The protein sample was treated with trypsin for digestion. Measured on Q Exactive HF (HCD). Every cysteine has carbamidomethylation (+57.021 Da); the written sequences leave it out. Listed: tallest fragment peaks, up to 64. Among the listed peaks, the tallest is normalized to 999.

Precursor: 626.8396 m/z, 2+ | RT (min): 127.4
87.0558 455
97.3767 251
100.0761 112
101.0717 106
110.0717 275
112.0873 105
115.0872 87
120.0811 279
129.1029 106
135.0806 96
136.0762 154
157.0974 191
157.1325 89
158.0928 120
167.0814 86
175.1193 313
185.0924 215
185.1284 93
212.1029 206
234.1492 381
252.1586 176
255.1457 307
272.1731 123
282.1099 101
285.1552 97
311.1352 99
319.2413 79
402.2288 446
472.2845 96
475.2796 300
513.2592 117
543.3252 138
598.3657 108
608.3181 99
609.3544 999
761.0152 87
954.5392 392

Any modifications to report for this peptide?
No modifications to list.

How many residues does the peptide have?
Residue count: 12.

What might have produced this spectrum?
SPNPNTVASLPR
Certainty: near certain, 99%

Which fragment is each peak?
Imm-N = 87.0558; Imm-R-NH3 = 112.0873; a2+ = 157.0974; y1-NH3+ = 158.0928; b2-H2O+ = 167.0814; y1+ = 175.1193; b2+ = 185.0924; y2-NH3+ = 255.1457; y2+ = 272.1731; b3-NH3+ = 282.1099; y4+ = 472.2845; y5+ = 543.3252; y9+ = 954.5392

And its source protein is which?
Subtilase-like serine protease (VLE, A9ZNH0), residues 917 to 928.

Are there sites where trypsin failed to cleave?
Zero missed sites.